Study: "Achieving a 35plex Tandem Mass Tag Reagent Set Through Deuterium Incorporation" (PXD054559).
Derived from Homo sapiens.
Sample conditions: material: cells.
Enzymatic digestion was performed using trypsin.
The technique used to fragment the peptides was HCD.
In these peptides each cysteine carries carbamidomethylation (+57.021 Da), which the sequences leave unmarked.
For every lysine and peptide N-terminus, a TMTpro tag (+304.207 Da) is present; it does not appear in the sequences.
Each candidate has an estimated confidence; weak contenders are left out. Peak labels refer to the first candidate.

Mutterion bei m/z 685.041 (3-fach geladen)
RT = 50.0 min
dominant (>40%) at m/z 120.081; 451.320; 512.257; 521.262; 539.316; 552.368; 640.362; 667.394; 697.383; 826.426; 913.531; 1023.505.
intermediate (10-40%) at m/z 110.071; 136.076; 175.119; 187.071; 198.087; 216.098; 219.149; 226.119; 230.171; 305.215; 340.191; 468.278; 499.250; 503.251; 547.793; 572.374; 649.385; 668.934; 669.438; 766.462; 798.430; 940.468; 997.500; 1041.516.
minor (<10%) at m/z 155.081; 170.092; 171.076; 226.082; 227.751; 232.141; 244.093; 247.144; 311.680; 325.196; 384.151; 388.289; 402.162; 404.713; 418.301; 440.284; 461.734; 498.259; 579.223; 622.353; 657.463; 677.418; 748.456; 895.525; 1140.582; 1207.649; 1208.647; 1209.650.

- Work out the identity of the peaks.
  451.320: y1
552.368: y2
667.394: y3
766.462: y4
913.531: y5
468.278: b1
539.316: b2
640.362: b3
697.383: b4
826.426: b5
940.468: b6
1041.516: b7
1140.582: b8
649.385: y3-H2O
325.196: y3-H2O^2
748.456: y4-H2O
895.525: y5-H2O
622.353: b3-H2O
1023.505: b7-H2O
440.284: a1
798.430: a5
187.071: internal GE
198.087: internal NT-H2O
216.098: internal NT
219.149: internal VF-CO
226.082: internal EN-H2O
244.093: internal EN
247.144: internal VF
402.162: internal TGEN
120.081: F immonium
136.076: Y immonium
305.215: cleaved tag

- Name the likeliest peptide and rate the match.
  {"YATGENTVFVDTK": "99%"}

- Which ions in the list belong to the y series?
  y1, y2, y3, y4 and y5.